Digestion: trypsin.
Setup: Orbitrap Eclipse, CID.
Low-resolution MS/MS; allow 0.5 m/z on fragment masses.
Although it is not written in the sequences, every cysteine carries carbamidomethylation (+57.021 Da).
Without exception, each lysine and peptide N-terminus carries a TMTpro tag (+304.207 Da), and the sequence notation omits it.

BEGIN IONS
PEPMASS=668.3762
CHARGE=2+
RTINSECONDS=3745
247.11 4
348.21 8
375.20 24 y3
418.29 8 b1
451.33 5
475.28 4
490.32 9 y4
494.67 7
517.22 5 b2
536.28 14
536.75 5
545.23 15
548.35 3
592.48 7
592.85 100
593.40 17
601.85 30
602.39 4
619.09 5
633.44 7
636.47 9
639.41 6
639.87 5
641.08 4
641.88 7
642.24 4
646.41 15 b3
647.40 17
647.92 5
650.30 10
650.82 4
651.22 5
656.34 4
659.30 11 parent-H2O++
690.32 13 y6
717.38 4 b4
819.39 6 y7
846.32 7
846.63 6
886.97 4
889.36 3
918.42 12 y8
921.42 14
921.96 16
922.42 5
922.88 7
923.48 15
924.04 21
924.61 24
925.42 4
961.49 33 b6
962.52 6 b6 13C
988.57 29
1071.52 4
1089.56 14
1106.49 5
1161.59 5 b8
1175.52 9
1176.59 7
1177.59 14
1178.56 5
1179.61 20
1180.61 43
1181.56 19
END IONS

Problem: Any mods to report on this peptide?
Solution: None to report.

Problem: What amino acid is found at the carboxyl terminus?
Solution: Arginine, i.e. R.

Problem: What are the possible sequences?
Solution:
1. LVEAEDSLR	very high

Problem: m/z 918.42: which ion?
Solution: m/z 918.42, ion y8, the last 8 residues (VEAEDSLR), charge 1+.

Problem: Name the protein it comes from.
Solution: Sensor histidine kinase (KY5_6663, A0A291QIZ8), residues 208 to 216.

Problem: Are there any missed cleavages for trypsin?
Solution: Count: 0.